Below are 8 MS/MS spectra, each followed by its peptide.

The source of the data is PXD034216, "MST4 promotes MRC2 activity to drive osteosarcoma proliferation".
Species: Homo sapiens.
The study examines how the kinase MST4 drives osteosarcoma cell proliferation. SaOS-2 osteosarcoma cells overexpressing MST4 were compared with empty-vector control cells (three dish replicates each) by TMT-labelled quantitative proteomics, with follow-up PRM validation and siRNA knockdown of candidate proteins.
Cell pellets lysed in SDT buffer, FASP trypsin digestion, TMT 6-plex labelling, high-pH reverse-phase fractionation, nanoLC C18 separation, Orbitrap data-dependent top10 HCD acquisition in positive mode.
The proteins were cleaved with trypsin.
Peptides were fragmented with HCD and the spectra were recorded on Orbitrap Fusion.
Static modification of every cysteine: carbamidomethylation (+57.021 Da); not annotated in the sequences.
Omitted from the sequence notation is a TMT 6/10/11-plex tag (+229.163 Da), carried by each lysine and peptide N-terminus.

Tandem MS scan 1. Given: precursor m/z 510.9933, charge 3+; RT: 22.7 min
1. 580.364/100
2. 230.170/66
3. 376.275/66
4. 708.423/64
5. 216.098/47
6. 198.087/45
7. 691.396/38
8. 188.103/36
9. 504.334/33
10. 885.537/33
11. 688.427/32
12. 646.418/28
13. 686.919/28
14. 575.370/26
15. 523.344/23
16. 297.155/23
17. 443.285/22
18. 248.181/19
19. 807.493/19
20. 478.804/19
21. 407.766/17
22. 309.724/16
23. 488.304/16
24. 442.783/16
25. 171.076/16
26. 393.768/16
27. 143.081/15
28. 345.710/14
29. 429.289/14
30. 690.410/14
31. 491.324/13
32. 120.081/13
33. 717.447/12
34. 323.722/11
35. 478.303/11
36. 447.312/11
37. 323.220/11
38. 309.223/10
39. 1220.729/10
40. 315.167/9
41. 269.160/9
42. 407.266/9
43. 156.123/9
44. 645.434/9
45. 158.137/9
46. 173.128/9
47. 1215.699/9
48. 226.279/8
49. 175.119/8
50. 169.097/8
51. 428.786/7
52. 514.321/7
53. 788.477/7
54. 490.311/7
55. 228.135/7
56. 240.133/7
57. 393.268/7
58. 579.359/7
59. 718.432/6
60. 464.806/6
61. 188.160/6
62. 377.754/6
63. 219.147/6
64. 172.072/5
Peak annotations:
376.275,y1
504.334,y2
575.370,y3
646.418,y4
514.321,y8-NH3++
230.170,whole tag
First choice: VSAVSVLAAQK (very likely, 90%)
From protein: Centrosome-associated protein ALMS1 (ALMS1, Q8TCU4); Position in protein: 934-944; Precursor neutral mass: 1529.958 Da

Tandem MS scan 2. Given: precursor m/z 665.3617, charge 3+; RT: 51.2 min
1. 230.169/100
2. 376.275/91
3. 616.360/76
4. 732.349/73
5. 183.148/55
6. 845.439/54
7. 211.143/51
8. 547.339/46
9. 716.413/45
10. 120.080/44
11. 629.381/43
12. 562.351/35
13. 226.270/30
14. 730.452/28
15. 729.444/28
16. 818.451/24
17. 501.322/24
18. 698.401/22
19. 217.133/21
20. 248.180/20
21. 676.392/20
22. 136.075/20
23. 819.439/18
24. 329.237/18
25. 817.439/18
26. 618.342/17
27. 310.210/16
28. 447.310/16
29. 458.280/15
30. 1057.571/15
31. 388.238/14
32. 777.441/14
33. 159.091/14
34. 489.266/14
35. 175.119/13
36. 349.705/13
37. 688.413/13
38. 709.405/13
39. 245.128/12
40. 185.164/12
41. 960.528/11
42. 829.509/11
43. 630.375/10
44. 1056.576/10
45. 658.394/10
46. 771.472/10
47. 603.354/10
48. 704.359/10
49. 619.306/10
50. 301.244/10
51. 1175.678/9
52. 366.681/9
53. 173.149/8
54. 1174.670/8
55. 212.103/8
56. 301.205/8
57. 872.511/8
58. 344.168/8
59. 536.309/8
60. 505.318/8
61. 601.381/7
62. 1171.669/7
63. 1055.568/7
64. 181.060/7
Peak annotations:
376.275,y1
562.351,y2
676.392,y3
777.441,y4
301.205,b1
388.238,b2
501.322,b3
629.381,b4
716.413,b5
960.528,b7
698.401,b5-H2O
601.381,a4
688.413,a5
120.080,F immonium
159.091,W immonium
230.169,whole tag
First choice: ASLQSPFEQTNWK (near certain, 99%)
From protein: Mediator of RNA polymerase II transcription subunit 26 (MED26, O95402); Position in protein: 466-478; Precursor neutral mass: 1993.063 Da

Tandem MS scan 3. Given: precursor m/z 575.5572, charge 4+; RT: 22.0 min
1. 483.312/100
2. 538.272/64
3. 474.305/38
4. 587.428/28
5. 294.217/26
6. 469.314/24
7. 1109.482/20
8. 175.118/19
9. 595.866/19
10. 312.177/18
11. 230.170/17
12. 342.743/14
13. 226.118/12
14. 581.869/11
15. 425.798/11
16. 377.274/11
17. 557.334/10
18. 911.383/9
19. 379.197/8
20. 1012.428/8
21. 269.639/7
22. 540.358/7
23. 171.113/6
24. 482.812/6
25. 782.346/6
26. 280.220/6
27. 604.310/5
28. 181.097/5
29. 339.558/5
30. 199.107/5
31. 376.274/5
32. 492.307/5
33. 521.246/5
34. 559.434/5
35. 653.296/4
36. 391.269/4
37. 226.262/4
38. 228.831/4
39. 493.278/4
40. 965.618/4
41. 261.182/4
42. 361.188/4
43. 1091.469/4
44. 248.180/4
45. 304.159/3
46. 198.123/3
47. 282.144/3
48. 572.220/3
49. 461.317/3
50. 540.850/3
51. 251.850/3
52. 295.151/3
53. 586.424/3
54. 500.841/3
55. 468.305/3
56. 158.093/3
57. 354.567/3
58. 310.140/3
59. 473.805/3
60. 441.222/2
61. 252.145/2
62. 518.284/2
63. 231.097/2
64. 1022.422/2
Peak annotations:
175.118,y1
312.177,y2
441.222,y3
538.272,y4
269.639,y4++
653.296,y5
782.346,y6
911.383,y7
1012.428,y8
1109.482,y9
587.428,b1
294.217,b1++
342.743,b2++
391.269,b3++
965.618,b5
483.312,b5++
595.866,b7++
158.093,y1-NH3
295.151,y2-NH3
521.246,y4-NH3
1091.469,y9-H2O
474.305,b5-H2O++
559.434,a1
171.113,internal PT-CO
181.097,internal PT-H2O
198.123,internal PQ-CO
199.107,internal PT
226.118,internal PQ
231.097,internal TE
282.144,internal PPS
379.197,internal PPPS
572.220,internal PTEED
604.310,internal PPPSPQ
230.170,whole tag
First choice: KPPPSPQPTEEDPEHR (near certain, 99%)
From protein: Protein OS-9 (OS9, Q13438); Position in protein: 525-540; Precursor neutral mass: 2298.200 Da

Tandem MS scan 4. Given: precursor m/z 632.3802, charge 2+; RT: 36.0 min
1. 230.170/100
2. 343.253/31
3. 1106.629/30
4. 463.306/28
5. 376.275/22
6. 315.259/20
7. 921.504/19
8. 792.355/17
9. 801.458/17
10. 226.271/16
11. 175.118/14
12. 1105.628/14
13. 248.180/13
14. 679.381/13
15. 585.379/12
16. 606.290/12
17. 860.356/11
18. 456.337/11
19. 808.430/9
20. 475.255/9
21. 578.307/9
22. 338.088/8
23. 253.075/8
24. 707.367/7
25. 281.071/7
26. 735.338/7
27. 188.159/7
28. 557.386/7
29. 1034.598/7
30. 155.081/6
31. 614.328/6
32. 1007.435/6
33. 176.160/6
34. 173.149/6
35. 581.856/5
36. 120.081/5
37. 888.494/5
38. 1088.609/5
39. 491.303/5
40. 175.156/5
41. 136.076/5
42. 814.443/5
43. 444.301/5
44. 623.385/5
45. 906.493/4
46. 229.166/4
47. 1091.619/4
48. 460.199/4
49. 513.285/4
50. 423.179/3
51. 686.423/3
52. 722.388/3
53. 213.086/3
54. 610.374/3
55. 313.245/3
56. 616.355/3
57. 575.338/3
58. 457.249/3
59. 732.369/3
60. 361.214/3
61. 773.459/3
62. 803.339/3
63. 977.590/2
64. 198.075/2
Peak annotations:
376.275,y1
463.306,y2
679.381,y4
808.430,y5
921.504,y6
343.253,b1
456.337,b2
585.379,b3
686.423,b4
801.458,b5
315.259,a1
557.386,a3
773.459,a5
230.170,whole tag
First choice: LLETDSK (near certain, 98%)
Precursor neutral mass: 1262.746 Da

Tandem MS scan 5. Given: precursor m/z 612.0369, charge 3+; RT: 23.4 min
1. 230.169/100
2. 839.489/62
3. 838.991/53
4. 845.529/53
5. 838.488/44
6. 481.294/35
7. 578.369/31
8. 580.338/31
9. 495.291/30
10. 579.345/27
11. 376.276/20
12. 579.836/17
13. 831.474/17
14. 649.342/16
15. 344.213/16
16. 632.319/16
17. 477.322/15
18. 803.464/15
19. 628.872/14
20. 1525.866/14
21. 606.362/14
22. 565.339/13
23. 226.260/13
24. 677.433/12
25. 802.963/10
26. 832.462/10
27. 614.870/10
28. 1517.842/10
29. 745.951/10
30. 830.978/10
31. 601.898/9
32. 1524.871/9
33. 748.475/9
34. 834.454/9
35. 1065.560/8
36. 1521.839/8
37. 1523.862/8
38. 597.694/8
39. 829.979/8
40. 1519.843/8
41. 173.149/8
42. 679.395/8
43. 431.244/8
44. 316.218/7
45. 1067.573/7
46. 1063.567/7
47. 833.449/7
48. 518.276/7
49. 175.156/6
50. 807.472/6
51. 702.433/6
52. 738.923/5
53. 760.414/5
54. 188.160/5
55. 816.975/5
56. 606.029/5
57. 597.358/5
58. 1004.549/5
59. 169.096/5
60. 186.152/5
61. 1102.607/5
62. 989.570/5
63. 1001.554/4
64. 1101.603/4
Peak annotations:
376.276,y1
477.322,y2
578.369,y3
677.433,y4
748.475,y5
845.529,y6
601.898,y7++
702.433,y9++
745.951,y10++
344.213,b1
431.244,b2
518.276,b3
632.319,b4
989.570,b5
495.291,b5++
628.872,b8++
679.395,b9++
316.218,a1
606.029,precursor-H2O+++
606.362,precursor-NH3+++
230.169,whole tag
First choice: NSSNKPAVTTK (near certain, 99%)
From protein: Nucleolar and coiled-body phosphoprotein 1 (NOLC1, Q14978); Position in protein: 386-396; Precursor neutral mass: 1833.089 Da

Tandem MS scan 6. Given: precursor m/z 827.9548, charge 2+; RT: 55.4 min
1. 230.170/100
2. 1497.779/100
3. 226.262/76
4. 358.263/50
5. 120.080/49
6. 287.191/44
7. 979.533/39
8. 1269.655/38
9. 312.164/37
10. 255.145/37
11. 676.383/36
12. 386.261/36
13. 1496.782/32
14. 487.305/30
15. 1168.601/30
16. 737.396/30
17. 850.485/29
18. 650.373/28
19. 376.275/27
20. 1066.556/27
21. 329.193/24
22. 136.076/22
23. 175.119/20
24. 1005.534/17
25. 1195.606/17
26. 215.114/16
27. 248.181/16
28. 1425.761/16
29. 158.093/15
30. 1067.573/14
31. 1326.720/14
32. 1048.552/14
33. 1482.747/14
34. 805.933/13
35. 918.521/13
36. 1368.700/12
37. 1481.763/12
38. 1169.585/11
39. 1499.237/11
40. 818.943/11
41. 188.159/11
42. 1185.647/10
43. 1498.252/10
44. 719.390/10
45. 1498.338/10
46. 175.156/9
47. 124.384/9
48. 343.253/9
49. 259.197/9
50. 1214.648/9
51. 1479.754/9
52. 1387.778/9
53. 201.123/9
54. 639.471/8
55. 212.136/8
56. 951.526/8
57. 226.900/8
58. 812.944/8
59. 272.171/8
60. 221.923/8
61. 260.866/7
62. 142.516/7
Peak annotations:
175.119,y1
272.171,y2
329.193,y3
676.383,y6
918.521,y8
1005.534,y9
1168.601,y10
1269.655,y11
1368.700,y12
287.191,b1
386.261,b2
487.305,b3
650.373,b4
737.396,b5
850.485,b6
979.533,b7
1066.556,b8
1326.720,b10
158.093,y1-NH3
255.145,y2-NH3
312.164,y3-NH3
719.390,b5-H2O
1048.552,b8-H2O
1195.606,b9-H2O
259.197,a1
358.263,a2
818.943,precursor-H2O++
201.123,internal VT
120.080,F immonium
136.076,Y immonium
230.170,whole tag
First choice: GVTYSLESFLGPR (near certain, 99%)
From protein: Phosphatidylserine decarboxylase proenzyme, mitochondrial (PISD, Q9UG56); Position in protein: 210-222; Precursor neutral mass: 1653.895 Da

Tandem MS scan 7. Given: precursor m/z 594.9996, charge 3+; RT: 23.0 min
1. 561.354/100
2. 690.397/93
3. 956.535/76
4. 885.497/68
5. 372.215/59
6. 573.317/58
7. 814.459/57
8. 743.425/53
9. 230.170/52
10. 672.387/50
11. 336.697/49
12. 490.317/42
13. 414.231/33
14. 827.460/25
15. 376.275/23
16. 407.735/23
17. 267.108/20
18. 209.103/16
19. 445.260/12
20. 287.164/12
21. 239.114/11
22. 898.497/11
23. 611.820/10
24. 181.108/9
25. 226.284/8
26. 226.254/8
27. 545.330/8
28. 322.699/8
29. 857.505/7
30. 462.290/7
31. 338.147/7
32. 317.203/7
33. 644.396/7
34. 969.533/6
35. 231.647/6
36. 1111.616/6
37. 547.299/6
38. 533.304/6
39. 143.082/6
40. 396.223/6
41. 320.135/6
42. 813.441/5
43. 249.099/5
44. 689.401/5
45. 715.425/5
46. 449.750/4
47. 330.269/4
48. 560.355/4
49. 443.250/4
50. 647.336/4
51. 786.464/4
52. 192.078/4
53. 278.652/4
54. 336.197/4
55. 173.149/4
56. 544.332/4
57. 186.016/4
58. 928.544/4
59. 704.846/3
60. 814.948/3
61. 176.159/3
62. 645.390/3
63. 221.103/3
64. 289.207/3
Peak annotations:
376.275,y1
490.317,y2
561.354,y3
690.397,y4
827.460,y5
414.231,y5++
898.497,y6
449.750,y6++
969.533,y7
317.203,b1
445.260,b2
573.317,b3
672.387,b4
743.425,b5
814.459,b6
885.497,b7
956.535,b8
547.299,b9++
611.820,b10++
647.336,b11++
544.332,y3-NH3
336.697,y4-H2O++
289.207,a1
545.330,a3
644.396,a4
715.425,a5
786.464,a6
857.505,a7
928.544,a8
143.082,internal AA
181.108,internal AH-CO
209.103,internal AH
239.114,internal HE-CO
249.099,internal HE-H2O
267.108,internal HE
320.135,internal AHE-H2O
338.147,internal AHE
230.170,whole tag
First choice: SQQVAAAAHEANK (near certain, 99%)
From protein: Nucleosome-remodeling factor subunit BPTF (BPTF, Q12830); Position in protein: 792-804; Precursor neutral mass: 1781.977 Da

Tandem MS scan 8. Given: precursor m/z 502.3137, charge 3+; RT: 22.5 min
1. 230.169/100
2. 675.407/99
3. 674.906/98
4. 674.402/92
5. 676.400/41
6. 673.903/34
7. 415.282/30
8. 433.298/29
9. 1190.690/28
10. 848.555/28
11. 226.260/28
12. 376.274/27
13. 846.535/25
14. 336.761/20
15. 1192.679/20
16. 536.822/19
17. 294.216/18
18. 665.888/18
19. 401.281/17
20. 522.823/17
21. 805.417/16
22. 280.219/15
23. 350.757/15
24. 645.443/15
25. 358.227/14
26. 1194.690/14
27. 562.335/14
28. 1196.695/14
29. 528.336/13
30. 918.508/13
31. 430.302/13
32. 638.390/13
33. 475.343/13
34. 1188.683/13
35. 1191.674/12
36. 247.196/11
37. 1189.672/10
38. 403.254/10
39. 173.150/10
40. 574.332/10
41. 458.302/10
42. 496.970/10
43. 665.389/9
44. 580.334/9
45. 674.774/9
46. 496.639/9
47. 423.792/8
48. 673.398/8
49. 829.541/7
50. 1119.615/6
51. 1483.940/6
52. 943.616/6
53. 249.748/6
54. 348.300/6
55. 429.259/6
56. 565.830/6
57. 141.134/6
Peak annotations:
376.274,y1
433.298,y2
562.335,y3
805.417,y5
918.508,y6
294.216,b1++
350.757,b2++
829.541,b3
415.282,b3++
536.822,b5++
496.639,precursor-NH3+++
230.169,whole tag
496.970,precursor-NH3+++ 13C
First choice: KLENEGK (very likely, 90%); or KIDQEGK (long shot, 10%)
More than one sequence is compatible with the scan.
From protein: Transcription elongation factor A protein-like 4 (TCEAL4, Q96EI5); Position in protein: 40-46; Precursor neutral mass: 1503.919 Da